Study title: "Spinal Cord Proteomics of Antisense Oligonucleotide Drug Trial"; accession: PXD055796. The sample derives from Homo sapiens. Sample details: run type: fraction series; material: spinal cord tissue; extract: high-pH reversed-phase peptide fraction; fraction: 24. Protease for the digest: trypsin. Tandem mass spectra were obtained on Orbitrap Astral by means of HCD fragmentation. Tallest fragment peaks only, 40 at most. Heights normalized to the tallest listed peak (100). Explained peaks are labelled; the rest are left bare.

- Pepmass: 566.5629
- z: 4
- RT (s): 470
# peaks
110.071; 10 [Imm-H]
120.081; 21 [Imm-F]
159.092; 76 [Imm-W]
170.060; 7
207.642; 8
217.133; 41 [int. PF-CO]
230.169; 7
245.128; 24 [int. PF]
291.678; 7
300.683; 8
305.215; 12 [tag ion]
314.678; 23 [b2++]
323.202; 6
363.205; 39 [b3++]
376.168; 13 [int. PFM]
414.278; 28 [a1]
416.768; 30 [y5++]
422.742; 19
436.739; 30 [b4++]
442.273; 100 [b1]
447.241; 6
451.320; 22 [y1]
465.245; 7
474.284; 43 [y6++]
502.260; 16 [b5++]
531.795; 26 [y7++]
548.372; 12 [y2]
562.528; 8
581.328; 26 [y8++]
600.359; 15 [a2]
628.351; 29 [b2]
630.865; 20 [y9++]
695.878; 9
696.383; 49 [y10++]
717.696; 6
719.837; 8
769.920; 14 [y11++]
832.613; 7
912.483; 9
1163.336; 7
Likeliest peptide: [TMTpro]-HWPFMVVN[Deamidated]DAGRPK[TMTpro] [high]
Molecular formula: C92[13C]14H161N23[15N]4O25S
Calculated mass: 2262.2229 Da
Intensity explained: 85%
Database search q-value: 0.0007
Protein match: Heat shock cognate 71 kDa protein (HSPA8, P11142)
Position in protein: 89-102
Species: Homo sapiens
Observed mass: 2262.222 Da